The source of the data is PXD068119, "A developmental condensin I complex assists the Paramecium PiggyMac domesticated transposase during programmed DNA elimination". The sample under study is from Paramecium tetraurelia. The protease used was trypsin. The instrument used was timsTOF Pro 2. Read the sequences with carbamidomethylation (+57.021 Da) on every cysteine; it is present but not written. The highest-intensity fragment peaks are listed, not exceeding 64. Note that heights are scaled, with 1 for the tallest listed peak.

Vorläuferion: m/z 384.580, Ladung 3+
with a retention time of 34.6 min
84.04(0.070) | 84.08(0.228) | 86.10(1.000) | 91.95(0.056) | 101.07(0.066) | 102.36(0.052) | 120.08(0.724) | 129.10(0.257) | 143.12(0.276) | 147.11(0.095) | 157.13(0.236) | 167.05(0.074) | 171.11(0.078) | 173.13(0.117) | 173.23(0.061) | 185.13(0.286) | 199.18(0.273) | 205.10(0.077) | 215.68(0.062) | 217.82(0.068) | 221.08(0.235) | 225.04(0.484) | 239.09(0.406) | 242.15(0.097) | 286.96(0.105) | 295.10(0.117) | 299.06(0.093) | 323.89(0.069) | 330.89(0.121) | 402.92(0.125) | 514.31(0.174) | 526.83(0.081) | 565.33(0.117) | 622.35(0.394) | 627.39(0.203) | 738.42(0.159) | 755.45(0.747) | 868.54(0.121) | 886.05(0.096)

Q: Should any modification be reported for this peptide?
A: Nope.

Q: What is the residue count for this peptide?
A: It has 10 residues.

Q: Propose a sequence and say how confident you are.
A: VALIQLNRPK
Certainty: very strong, 99%

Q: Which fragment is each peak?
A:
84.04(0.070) [Imm-Q-NH3] | 84.08(0.228) [Imm-K-NH3] | 86.10(1.000) [Imm-L/I] | 91.95(0.056) [unassigned] | 101.07(0.066) [Imm-Q] | 102.36(0.052) [unassigned] | 120.08(0.724) [unassigned] | 129.10(0.257) [y1-H2O] | 143.12(0.276) [a2] | 147.11(0.095) [y1] | 157.13(0.236) [unassigned] | 167.05(0.074) [unassigned] | 171.11(0.078) [b2] | 173.13(0.117) [unassigned] | 173.23(0.061) [unassigned] | 185.13(0.286) [unassigned] | 199.18(0.273) [unassigned] | 205.10(0.077) [unassigned] | 215.68(0.062) [unassigned] | 217.82(0.068) [unassigned] | 221.08(0.235) [unassigned] | 225.04(0.484) [unassigned] | 239.09(0.406) [unassigned] | 242.15(0.097) [unassigned] | 286.96(0.105) [unassigned] | 295.10(0.117) [unassigned] | 299.06(0.093) [unassigned] | 323.89(0.069) [unassigned] | 330.89(0.121) [unassigned] | 402.92(0.125) [unassigned] | 514.31(0.174) [y4] | 526.83(0.081) [y9^2] | 565.33(0.117) [unassigned] | 622.35(0.394) [unassigned] | 627.39(0.203) [y5] | 738.42(0.159) [y6-NH3] | 755.45(0.747) [y6] | 868.54(0.121) [y7] | 886.05(0.096) [unassigned]